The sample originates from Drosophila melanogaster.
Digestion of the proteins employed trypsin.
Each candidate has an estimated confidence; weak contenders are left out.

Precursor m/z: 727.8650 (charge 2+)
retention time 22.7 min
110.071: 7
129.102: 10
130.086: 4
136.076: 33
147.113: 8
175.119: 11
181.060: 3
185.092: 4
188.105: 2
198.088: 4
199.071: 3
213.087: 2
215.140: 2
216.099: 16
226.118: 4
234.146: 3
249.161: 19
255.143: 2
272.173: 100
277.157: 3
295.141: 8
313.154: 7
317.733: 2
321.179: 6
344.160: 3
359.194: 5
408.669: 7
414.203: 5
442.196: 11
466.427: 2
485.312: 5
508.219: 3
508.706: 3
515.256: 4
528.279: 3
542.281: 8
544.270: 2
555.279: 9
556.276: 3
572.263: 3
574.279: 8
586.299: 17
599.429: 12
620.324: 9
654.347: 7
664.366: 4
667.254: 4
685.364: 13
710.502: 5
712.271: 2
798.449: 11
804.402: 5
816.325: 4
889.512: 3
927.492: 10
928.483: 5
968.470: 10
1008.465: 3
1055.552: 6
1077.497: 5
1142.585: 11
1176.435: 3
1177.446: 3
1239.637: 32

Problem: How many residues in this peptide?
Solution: Residues: 13.

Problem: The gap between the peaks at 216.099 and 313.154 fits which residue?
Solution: Between the peaks lies a gap of 97.055, matching proline (P), for which the residue mass is 97.053.

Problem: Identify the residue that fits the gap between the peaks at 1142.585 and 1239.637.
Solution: Gap 97.052: proline (P), residue mass 97.053.

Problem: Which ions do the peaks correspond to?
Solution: 175.119 -> y1 | 272.173 -> y2 | 515.256 -> y4 | 586.299 -> y5 | 685.364 -> y6 | 798.449 -> y7 | 927.492 -> y8 | 1055.552 -> y9 | 528.279 -> y9(2+) | 1142.585 -> y10 | 1239.637 -> y11 | 620.324 -> y11(2+) | 216.099 -> b2 | 313.154 -> b3 | 255.143 -> y2-NH3 | 198.088 -> b2-H2O | 199.071 -> b2-NH3 | 295.141 -> b3-H2O | 188.105 -> a2 | 185.092 -> int(PS) | 213.087 -> int(DP) | 226.118 -> int(QP) | 414.203 -> int(VAQD) | 442.196 -> int(PSQE) | 555.279 -> int(PSQEL) | 654.347 -> int(PSQELV)

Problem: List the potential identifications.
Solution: SQPSQELVAQDPR, probability 99%

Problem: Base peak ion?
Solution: The peak at m/z 272.173 belongs to y2, i.e. the last 2 residues (PR), charge 1+.

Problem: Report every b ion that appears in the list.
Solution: b2 and b3.